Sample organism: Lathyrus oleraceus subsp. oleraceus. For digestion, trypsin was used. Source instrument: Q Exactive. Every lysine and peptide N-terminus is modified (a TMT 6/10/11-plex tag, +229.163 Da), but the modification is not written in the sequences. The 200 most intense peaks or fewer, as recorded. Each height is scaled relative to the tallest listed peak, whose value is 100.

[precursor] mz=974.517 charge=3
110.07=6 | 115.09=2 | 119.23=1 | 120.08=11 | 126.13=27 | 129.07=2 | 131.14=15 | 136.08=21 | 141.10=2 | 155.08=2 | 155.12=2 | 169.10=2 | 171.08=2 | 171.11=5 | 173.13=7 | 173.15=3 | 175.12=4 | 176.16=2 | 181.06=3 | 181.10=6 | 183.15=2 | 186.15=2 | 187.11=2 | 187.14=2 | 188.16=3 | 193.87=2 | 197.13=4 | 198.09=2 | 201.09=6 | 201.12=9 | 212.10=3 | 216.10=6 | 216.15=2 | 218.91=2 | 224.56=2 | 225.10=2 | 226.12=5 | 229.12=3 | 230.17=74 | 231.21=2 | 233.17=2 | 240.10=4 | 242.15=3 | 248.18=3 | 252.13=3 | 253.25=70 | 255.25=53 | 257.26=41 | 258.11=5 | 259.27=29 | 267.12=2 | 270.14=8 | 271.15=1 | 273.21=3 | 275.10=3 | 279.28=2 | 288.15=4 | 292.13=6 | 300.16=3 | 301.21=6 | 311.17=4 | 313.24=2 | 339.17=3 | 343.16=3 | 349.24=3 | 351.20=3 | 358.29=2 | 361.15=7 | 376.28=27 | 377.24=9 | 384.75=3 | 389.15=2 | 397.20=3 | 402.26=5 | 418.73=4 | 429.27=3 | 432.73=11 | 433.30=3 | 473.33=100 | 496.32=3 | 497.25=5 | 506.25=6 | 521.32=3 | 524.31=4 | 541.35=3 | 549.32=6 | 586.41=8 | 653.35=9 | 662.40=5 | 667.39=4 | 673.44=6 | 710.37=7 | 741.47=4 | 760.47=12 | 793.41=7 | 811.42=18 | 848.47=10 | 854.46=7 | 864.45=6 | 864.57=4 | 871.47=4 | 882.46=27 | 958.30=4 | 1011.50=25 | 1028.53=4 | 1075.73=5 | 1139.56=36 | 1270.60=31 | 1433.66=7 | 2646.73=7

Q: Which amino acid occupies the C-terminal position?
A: Lysine, i.e. K.

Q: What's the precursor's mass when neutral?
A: By the relation M = (m/z − 1.00728) × 3, M is 2920.529 Da.

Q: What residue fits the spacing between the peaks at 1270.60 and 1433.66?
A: Taking the difference yields 163.06, in agreement with tyrosine (Y), residue mass 163.06.

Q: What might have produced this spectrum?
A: FFEGTAEQMYQSLSVTLSSLPK (confidence 99%)

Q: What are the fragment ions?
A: y1 at 376.28 | y2 at 473.33 | y3 at 586.41 | y4 at 673.44 | y5 at 760.47 | b1 at 377.24 | b2 at 524.31 | b3 at 653.35 | b4 at 710.37 | b5 at 811.42 | b6 at 882.46 | b7 at 1011.50 | b8 at 1139.56 | b9 at 1270.60 | b10 at 1433.66 | b5-H2O at 793.41 | b6-H2O at 864.45 | a1 at 349.24 | a2 at 496.32 | a6 at 854.46 | int SV-H2O at 169.10 | int SL-CO at 173.13 | int SV at 187.11 | int QS-H2O at 198.09 | int AE at 201.09 | int SL at 201.12 | int QS at 216.10 | int EQ-H2O at 240.10 | int EQ at 258.11 | int SLS-H2O at 270.14 | int SLS at 288.15 | int YQ at 292.13 | int EQM at 389.15 | imm. F at 120.08 | imm. Y at 136.08 | intact tag at 230.17 | tag reporter at 126.13 | tag reporter at 131.14 | int SLS-H2O isotope at 271.15